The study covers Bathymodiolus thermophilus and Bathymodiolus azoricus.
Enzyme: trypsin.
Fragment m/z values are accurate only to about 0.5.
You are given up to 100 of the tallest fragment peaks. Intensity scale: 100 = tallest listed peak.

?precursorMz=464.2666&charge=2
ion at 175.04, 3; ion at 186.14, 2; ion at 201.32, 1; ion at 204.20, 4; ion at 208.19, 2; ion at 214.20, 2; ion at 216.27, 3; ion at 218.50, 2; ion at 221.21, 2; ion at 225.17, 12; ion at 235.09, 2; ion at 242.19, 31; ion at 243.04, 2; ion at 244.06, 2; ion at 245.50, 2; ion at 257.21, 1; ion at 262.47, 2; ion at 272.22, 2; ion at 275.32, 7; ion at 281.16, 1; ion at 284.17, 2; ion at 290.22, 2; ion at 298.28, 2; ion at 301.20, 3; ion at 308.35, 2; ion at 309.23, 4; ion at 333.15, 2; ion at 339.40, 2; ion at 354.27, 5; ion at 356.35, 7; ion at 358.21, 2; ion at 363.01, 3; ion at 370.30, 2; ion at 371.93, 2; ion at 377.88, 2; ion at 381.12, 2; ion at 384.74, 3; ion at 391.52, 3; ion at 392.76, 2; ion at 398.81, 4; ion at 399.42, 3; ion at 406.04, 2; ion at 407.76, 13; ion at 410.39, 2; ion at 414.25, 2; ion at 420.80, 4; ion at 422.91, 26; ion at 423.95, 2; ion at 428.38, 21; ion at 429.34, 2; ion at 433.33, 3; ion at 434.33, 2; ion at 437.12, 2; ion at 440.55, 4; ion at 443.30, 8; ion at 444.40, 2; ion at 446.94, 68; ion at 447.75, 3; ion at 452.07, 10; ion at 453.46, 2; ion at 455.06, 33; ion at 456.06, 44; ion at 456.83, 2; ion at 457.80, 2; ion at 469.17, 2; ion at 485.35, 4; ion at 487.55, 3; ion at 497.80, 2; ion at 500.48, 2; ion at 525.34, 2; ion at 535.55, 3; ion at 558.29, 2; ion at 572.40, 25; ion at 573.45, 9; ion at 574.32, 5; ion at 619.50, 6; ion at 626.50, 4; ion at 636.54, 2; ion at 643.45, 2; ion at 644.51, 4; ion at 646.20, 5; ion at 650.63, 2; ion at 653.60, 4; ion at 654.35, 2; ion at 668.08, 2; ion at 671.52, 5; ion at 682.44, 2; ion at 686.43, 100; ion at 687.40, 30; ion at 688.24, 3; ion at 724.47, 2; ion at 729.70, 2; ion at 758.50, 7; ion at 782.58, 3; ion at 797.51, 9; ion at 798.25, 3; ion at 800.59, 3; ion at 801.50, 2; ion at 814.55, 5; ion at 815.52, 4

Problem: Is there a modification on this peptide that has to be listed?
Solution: Nope.

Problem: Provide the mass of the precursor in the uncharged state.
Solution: The value is 926.519 Da, the product of (m/z − 1.00728) and 2.

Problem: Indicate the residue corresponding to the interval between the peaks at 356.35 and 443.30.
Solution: The observed gap, 86.95, agrees with the residue mass of serine (S), 87.03.

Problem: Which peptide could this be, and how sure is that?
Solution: IQNSPIAGK - 99%

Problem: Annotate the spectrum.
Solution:
| m/z | ion |
|---|---|
| 204.20 | y2 +GK |
| 275.32 | y3 +A |
| 485.35 | y5 +PI |
| 572.40 | y6 +S |
| 686.43 | y7 +N |
| 814.55 | y8 +Q |
| 407.76 | y8++ |
| 242.19 | b2 +IQ |
| 356.35 | b3 +N |
| 443.30 | b4 +S |
| 797.51 | y8-NH3 |
| 225.17 | b2-NH3 |
| 455.06 | parent-H2O++ |
| 444.40 | b4 isotope |
| 573.45 | y6 isotope |
| 687.40 | y7 isotope |